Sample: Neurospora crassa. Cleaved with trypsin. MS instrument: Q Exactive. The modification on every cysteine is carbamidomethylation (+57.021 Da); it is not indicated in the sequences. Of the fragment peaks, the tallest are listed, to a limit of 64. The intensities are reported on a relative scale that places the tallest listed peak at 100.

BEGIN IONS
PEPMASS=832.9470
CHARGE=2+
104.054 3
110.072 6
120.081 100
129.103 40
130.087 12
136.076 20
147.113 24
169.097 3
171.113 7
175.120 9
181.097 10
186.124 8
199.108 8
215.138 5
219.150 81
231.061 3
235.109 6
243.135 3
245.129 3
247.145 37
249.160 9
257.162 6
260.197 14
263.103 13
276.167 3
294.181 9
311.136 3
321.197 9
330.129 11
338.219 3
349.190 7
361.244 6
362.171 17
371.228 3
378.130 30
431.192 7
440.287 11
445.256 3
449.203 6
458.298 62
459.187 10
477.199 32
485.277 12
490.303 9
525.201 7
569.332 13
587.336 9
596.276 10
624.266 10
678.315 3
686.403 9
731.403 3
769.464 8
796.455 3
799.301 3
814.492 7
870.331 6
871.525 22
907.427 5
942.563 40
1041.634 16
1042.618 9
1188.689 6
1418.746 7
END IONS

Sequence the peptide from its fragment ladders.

Precursor: m/z 832.9470; charge: 2+; neutral mass: 1663.879 Da.

Reading the y ions from the C-terminus, with water plus a proton (19.018) as the start:
y1 147.113: +128.095 = K
y2 260.197: +113.084 = L/I
y3 361.244: +101.047 = T
y4 458.298: +97.054 = P
y5 587.336: +129.038 = E
y6 686.403: +99.067 = V
y8 871.525: +185.122 = a gap that may be G + K (this step gives no order)
y9 942.563: +71.038 = A
y10 1041.634: +99.071 = V
y11 1188.689: +147.055 = F
y13 1418.746: +230.057 = a gap consistent with D + D
Last y ion to whole peptide (MH+): 246.14 = a gap that may be F + V (this step gives no order)

b ladder as read from the N-terminus, with a proton (1.007) as the base:
b2 247.145: +246.138 = a gap that may be F + V (this step gives no order)
b3 362.171: +115.026 = D
b4 477.199: +115.028 = D
b5 624.266: +147.067 = F

That gives [246.138 Da]DDFVA[185.122 Da]VEPTLK; these steps do not settle the rest. Each L may be isoleucine.

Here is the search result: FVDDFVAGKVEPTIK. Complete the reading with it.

The gap of 246.138 is FV, calculated 246.137.
The gap of 185.122 is GK, calculated 185.116.
The peptide's calculated mass is 1663.882 Da.

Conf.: very high
Peak labels:
| m/z | ion |
|---|---|
| 147.113 | y1 |
| 260.197 | y2 |
| 361.244 | y3 |
| 458.298 | y4 |
| 587.336 | y5 |
| 686.403 | y6 |
| 871.525 | y8 |
| 942.563 | y9 |
| 1041.634 | y10 |
| 1188.689 | y11 |
| 1418.746 | y13 |
| 247.145 | b2 |
| 362.171 | b3 |
| 477.199 | b4 |
| 624.266 | b5 |
| 129.103 | y1-H2O |
| 130.087 | y1-NH3 |
| 440.287 | y4-H2O |
| 569.332 | y5-H2O |
| 459.187 | b4-H2O |
| 219.150 | a2 |
| 449.203 | a4 |
| 596.276 | a5 |
| 171.113 | internal VA |
| 181.097 | internal PT-H2O |
| 186.124 | internal GK |
| 199.108 | internal PT |
| 215.138 | internal TI |
| 231.061 | internal DD |
| 235.109 | internal DF-CO |
| 257.162 | internal AGK |
| 263.103 | internal DF |
| 330.129 | internal VDD |
| 378.130 | internal DDF |
| 120.081 | F immonium |